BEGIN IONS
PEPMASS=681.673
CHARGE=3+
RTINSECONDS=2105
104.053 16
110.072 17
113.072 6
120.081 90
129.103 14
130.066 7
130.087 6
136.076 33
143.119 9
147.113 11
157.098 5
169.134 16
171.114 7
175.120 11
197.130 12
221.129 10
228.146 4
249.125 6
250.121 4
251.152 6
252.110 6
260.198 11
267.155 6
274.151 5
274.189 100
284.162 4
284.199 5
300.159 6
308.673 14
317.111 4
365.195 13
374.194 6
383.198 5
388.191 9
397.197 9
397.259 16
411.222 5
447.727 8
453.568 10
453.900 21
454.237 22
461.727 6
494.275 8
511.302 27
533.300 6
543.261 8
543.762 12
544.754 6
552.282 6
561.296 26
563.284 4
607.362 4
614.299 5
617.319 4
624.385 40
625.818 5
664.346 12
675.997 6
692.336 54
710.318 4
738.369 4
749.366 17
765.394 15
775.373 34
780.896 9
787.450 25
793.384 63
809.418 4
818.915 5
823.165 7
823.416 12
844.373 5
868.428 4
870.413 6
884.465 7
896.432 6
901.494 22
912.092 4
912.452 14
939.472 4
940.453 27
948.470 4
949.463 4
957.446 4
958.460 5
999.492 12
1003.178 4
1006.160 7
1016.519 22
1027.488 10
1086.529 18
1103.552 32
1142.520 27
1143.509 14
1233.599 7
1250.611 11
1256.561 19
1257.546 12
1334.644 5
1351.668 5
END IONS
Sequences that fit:
- ARFWMTFSDNYLNHLK (confidence 99%)
Elemental formula: C95H135N25O24S; Monoisotopic mass: 2041.9833 Da; Share of listed intensity explained: 64%; Species: Nitratidesulfovibrio vulgaris; Precursor neutral mass: 2041.997 Da
Peaks accounted for: 104.053 is Imm-M | 110.072 is Imm-H | 120.081 is Imm-F | 129.103 is y1-H2O | 130.087 is y1-NH3 | 136.076 is Imm-Y | 147.113 is y1 | 221.129 is internal TF-CO | 228.146 is b2 | 249.125 is internal TF | 251.152 is internal HL | 252.110 is internal NH | 260.198 is y2 | 317.111 is internal SDN | 365.195 is internal LNH | 388.191 is b6-H2O^2 | 397.197 is b6^2 | 397.259 is y3 | 461.727 is b7-H2O^2 | 494.275 is y4-NH3 | 511.302 is y4 | 533.300 is a4 | 543.762 is y9-NH3^2 | 552.282 is y9^2 | 561.296 is b4 | 607.362 is y5-NH3 | 624.385 is y5 | 625.818 is y10^2 | 664.346 is a5 | 675.997 is p-NH3^3 | 692.336 is b5 | 710.318 is b11^2 | 765.394 is a6 | 775.373 is b6-H2O | 787.450 is y6 | 793.384 is b6 | 884.465 is y7-NH3 | 901.494 is y7 | 940.453 is b7 | 999.492 is y8-NH3 | 1016.519 is y8 | 1027.488 is b8 | 1086.529 is y9-NH3 | 1103.552 is y9 | 1142.520 is b9 | 1233.599 is y10-NH3 | 1250.611 is y10 | 1256.561 is b10 | 1334.644 is y11-NH3 | 1351.668 is y11

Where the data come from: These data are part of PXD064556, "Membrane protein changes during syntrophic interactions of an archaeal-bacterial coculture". The study covers Nitratidesulfovibrio vulgaris str. Hildenborough and Methanococcus maripaludis S2. The digesting enzyme was trypsin. Which instrument and fragmentation? Orbitrap Exploris 480 and HCD.